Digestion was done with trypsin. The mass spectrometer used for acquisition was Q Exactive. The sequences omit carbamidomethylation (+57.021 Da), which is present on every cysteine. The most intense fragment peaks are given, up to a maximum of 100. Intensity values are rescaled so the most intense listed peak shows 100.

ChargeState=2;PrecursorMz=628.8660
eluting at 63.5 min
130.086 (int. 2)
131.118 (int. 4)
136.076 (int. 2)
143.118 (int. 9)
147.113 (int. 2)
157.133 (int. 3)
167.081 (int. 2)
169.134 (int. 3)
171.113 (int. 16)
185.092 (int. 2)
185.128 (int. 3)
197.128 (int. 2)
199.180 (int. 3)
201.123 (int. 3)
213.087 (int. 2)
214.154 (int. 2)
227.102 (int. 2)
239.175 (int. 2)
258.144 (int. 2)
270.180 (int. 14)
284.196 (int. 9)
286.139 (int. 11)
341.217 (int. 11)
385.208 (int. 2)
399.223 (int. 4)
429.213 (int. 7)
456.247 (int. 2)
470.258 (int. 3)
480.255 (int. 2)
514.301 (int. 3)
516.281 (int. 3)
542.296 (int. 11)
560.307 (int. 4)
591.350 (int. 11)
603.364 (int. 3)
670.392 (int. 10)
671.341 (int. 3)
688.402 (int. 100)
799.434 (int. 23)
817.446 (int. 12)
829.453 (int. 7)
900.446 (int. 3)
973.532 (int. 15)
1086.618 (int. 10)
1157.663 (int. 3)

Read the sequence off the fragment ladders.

The precursor sits at m/z 628.8660 with charge 2+, so the neutral mass is 1255.717 Da.

In the y series, reading runs from the C-terminus and begins at water plus a proton (19.018):
y1 147.113: +128.095 = K
y(n) 591.350: +444.237 = a gap, not read here
y(n) 688.402: +97.052 = P
y(n) 817.446: +129.044 = E
y(n) 973.532: +156.086 = a gap consistent with R, or G + V
y(n) 1086.618: +113.086 = L/I
y(n) 1157.663: +71.045 = A
Subtracting the last y ion from MH+: 99.06 = V

b ladder, starting at 1.007 for a proton, read from the N-terminus:
b2 171.113: +170.106 = a gap consistent with A + V, or G + L/I
b3 284.196: +113.083 = L/I

Partial sequence: VAL[156.086]EP[444.237]K. L = Leu or Ile.

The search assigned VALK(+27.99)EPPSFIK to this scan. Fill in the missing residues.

- K(+27.99): calculated 156.090, observed 156.086
- PSFI: calculated 444.237, observed 444.237
Total: 1255.718 Da calculated, 1255.717 Da from the precursor.

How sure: very likely
Labelled peaks: {"130.086": "y1-NH3", "143.118": "a2", "147.113": "y1", "157.133": "internal-AL-CO", "167.081": "internal-PS-H2O", "171.113": "b2", "185.092": "internal-PS", "185.128": "internal-AL", "227.102": "internal-EP", "258.144": "internal-K(+27.99)E-CO", "270.180": "internal-LK(+27.99)", "284.196": "b3", "286.139": "internal-K(+27.99)E", "341.217": "internal-ALK(+27.99)", "399.223": "internal-LK(+27.99)E", "429.213": "internal-PPSF", "470.258": "internal-ALK(+27.99)E", "542.296": "internal-PPSFI", "591.350": "y5", "670.392": "y6-H2O", "688.402": "y6", "799.434": "y7-H2O", "817.446": "y7", "973.532": "y8", "1086.618": "y9", "1157.663": "y10"}